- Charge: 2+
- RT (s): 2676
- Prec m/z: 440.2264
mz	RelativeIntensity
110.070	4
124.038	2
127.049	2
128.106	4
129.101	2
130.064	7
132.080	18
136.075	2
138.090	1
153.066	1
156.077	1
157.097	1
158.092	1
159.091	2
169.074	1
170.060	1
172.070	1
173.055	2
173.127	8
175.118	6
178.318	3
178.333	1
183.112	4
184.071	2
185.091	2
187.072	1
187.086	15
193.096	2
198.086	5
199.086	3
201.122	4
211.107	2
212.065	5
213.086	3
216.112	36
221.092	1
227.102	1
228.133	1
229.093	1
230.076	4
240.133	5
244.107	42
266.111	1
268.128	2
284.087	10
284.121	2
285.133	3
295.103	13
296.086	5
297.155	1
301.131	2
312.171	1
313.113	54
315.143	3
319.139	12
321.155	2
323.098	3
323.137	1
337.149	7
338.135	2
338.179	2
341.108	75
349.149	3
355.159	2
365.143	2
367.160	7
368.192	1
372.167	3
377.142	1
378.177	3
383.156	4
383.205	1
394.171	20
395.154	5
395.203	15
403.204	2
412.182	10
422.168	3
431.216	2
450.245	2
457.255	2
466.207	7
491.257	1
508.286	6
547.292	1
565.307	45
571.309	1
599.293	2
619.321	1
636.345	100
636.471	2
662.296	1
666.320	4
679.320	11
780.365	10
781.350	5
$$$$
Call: GWAGIGYR - 0.99
Mods: none
Chemical formula: C41H58N12O10
Calculated mass: 878.4399 Da
Mass error: -1.9 ppm
Bond coverage: 6 of 7
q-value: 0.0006
Fragment matches: 136.075 [imm(Y)], 158.092 [y1-NH3], 159.091 [imm(W)], 175.118 [y1], 216.112 [a2], 228.133 [int(GIG)], 244.107 [b2], 315.143 [b3], 321.155 [y2-NH3], 338.179 [y2], 372.167 [b4], 378.177 [y3-NH3], 395.203 [y3], 403.204 [y7-NH3²⁺], 431.216 [precursor-H2O²⁺], 491.257 [y4-NH3], 508.286 [y4], 565.307 [y5], 619.321 [y6-NH3], 636.345 [y6]

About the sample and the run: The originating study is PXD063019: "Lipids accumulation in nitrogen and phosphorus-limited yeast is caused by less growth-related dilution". Species listed for the study: Yarrowia lipolytica and Rhodotorula toruloides. Proteolysis: trypsin. The method of fragmentation was HCD.